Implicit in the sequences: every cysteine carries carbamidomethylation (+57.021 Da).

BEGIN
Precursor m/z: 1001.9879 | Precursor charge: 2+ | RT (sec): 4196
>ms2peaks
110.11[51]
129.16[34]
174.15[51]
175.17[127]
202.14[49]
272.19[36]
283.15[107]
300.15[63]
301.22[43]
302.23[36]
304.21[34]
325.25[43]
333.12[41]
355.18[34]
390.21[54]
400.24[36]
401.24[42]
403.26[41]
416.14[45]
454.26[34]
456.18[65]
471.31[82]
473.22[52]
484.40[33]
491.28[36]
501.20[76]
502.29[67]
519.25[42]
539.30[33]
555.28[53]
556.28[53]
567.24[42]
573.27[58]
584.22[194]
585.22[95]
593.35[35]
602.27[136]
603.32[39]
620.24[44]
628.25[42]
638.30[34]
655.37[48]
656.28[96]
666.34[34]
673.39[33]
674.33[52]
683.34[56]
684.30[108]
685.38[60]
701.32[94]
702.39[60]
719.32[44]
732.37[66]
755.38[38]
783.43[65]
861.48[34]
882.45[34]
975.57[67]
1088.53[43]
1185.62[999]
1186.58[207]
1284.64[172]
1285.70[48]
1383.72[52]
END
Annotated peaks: y10 (1185.62); y10 isotope (1186.58); y10-H2O++ (584.22); y11 (1284.64); b5-H2O (602.27); y1 (175.17); b3-H2O (283.15); b6-H2O (701.32); b4-H2O (501.20); y8 (975.57); y6 (732.37); y12 (1383.72); y11 isotope (1285.70); b5 (620.24); b6 (719.32); y9 (1088.53); b4 (519.25); y3 (403.26); a4 (491.28); y10++ (593.35); y2 (304.21); y7 (861.48)
Ranking:
1. EGNW[Dioxidation]TVVPINETEVVER (prob. 0.90)
Calculated monoisotopic mass: 2001.9643 Da
Precursor error: -1.5 ppm
Explained intensity: 56%
Bond coverage: 11 of 16

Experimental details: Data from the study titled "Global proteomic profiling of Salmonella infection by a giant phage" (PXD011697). Organism: Salmonella phage SPN3US. Recorded for this sample: material: cells; medium: M9CA medium with glucose. Cleavage enzyme: trypsin. The data come from Orbitrap Fusion Lumos. Low-resolution MS/MS; allow 0.5 m/z on fragment masses.